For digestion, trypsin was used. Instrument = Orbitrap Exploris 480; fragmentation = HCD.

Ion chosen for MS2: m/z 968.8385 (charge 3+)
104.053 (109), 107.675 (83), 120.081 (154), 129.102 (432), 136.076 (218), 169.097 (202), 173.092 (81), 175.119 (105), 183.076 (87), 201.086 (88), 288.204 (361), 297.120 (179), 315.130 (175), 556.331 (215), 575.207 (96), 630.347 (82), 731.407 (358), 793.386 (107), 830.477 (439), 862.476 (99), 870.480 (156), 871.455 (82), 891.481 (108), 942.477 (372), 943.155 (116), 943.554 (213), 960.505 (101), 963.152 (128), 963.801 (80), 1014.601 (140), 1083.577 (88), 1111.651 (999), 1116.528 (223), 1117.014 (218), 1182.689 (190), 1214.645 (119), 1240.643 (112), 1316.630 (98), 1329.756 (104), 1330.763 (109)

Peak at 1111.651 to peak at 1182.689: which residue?
Spacing 71.038 -> alanine (A), residue mass 71.037.

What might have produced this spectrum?
EANYDFYKIDKGMFAPAIVTINDLR, 90%

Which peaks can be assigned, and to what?
175.12 (y(1)), 288.20 (y(2)), 731.41 (y(6)), 830.48 (y(7)), 943.55 (y(8)), 1014.60 (y(9)), 1111.65 (y(10)), 556.33 (y(10)++), 1182.69 (y(11)), 1329.76 (y(12)), 201.09 (b(2)), 315.13 (b(3)), 183.08 (b(2)-H2O), 297.12 (b(3)-H2O), 575.21 (b(5)-H2O), 173.09 (a(2)), 963.15 (parent-NH3+++), 169.10 (int(AP)), 104.05 (Imm-M), 120.08 (Imm-F), 136.08 (Imm-Y), 1330.76 (y(12) M+1)

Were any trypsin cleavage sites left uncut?
It contains 2, located after K8 and K11.

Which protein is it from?
Methenyltetrahydromethanopterin cyclohydrolase (mch, Q6LY02, Methanococcus maripaludis), residues 275 to 299.